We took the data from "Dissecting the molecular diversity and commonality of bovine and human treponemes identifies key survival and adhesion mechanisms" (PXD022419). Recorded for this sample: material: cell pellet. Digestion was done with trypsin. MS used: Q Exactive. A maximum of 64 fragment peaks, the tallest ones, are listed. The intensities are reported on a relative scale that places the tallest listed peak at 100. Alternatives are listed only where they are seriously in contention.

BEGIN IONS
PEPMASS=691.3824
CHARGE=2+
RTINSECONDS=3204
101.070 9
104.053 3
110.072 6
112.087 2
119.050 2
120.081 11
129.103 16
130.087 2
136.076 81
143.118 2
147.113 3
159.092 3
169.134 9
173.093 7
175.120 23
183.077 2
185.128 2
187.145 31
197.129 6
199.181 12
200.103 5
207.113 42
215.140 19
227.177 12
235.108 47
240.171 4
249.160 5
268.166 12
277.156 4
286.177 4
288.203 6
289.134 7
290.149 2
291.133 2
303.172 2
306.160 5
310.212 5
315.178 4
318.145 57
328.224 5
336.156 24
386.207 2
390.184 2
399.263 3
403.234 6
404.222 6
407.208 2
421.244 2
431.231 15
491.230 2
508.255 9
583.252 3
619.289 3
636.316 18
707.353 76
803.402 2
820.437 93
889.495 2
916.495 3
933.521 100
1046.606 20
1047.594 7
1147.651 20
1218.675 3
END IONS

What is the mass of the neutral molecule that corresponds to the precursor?
1380.750 Da; that is (m/z − 1.00728) times 2.

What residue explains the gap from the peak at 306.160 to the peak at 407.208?
The two peaks differ by 101.048; this matches threonine (T), residue mass 101.048.

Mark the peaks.
- 933.521: y8
- 820.437: y7
- 136.076: imm(Y)
- 707.353: y6
- 318.145: b3-H2O
- 235.108: b2
- 207.113: a2
- 187.145: int(TI-CO)
- 336.156: b3
- 175.120: y1
- 1147.651: y10
- 1046.606: y9
- 215.140: int(TI)
- 636.316: y5
- 431.231: b4-H2O
- 199.181: int(IL-CO)
- 227.177: int(IL)
- 268.166: int(ATI-H2O)
- 101.070: imm(Q)
- 508.255: y4
- 173.093: int(AT)
- 289.134: y2-NH3
- 197.129: int(TI-H2O)
- 328.224: int(TIL)
- 306.160: y2
- 200.103: int(AQ)
- 310.212: int(TIL-H2O)
- 286.177: int(ATI)
- 104.053: imm(M)
- 399.263: int(ATIL)
- 916.495: y8-NH3
- 619.289: y5-NH3
- 112.087: imm(R-NH3)
- 390.184: y3-NH3
- 491.230: y4-NH3
- 407.208: y3
- 185.128: int(LA)

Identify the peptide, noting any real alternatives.
YATILLAQTTMR
Certainty: 99%

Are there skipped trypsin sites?
None.

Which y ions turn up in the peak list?
y1, y2, y3, y4, y5, y6, y7, y8, y9 and y10.

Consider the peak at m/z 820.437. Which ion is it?
Identity of m/z 820.437: y7 - the last 7 residues (LAQTTMR), charge 1+.